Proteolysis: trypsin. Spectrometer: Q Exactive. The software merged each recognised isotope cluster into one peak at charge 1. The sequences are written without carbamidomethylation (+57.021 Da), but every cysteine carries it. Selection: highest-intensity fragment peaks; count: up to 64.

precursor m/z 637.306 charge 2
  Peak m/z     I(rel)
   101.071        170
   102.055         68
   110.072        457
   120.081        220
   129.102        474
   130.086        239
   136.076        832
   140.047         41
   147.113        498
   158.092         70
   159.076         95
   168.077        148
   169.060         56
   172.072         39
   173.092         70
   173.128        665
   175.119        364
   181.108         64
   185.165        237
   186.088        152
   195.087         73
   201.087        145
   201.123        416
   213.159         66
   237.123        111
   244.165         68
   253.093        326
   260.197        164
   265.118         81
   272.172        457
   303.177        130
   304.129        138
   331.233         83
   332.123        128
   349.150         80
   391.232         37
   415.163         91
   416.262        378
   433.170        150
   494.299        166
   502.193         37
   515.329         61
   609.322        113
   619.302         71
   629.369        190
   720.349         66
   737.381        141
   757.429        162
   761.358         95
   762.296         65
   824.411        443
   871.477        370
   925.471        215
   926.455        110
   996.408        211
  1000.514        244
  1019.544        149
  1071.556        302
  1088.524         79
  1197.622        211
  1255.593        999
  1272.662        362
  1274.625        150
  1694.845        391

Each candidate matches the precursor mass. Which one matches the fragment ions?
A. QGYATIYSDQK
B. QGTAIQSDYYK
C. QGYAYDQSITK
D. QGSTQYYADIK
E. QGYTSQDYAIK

E
Matching the b and y ions to the spectrum gives 5 for A, 3 for B, 5 for C, 5 for D and 11 for E.

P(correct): 99%
Assigned peaks:
101.07 → a1
129.10 → y1-H2O
130.09 → y1-NH3
136.08 → Imm-Y
147.11 → y1
158.09 → a2
168.08 → b2-H2O
169.06 → b2-NH3
186.09 → b2
260.20 → y2
331.23 → y3
332.12 → b3-NH3
349.15 → b3
433.17 → b4-NH3
494.30 → y4
609.32 → y5
720.35 → y6-NH3
737.38 → y6
762.30 → b7-H2O
824.41 → y7
925.47 → y8
996.41 → b9-H2O
1088.52 → y9